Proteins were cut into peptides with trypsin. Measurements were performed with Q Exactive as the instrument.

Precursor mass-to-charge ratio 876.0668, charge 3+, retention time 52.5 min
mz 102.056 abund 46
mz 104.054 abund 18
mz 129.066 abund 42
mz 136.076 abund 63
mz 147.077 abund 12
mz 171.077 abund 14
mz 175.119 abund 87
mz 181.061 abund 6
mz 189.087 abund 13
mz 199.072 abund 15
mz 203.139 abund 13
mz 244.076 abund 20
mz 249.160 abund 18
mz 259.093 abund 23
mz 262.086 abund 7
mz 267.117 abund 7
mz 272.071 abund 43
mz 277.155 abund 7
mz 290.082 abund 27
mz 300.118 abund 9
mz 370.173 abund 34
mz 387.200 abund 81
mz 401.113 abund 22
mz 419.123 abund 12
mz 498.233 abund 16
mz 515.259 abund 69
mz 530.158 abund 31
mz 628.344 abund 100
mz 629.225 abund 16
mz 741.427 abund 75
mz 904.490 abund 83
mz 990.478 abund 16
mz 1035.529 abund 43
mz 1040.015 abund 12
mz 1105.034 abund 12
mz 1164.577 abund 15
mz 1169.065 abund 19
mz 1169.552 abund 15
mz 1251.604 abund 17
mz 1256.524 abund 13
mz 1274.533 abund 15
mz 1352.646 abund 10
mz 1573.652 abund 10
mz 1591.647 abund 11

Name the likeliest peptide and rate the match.
EC[+57.0215]EEVIRN[+0.9840]GGETSEMYLIQPDR (0.90)

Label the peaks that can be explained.
102.056 a1, 104.054 Imm-M, 136.076 Imm-Y, 171.077 internal TS-H2O, 175.119 y1, 189.087 internal TS, 249.160 internal YL-CO, 259.093 internal EE, 262.086 a2, 272.071 b2-H2O, 277.155 internal YL, 290.082 b2, 370.173 y3-NH3, 387.200 y3, 401.113 b3-H2O, 419.123 b3, 498.233 y4-NH3, 515.259 y4, 530.158 b4-H2O, 628.344 y5, 629.225 b5-H2O, 741.427 y6, 904.490 y7, 990.478 y17++, 1035.529 y8, 1040.015 y18++, 1164.577 y9, 1169.065 y20++, 1251.604 y10, 1256.524 b11-H2O, 1274.533 b11, 1352.646 y11, 1573.652 b14-H2O, 1591.647 b14

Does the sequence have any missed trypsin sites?
Cleavage was missed after R7, for a total of 1.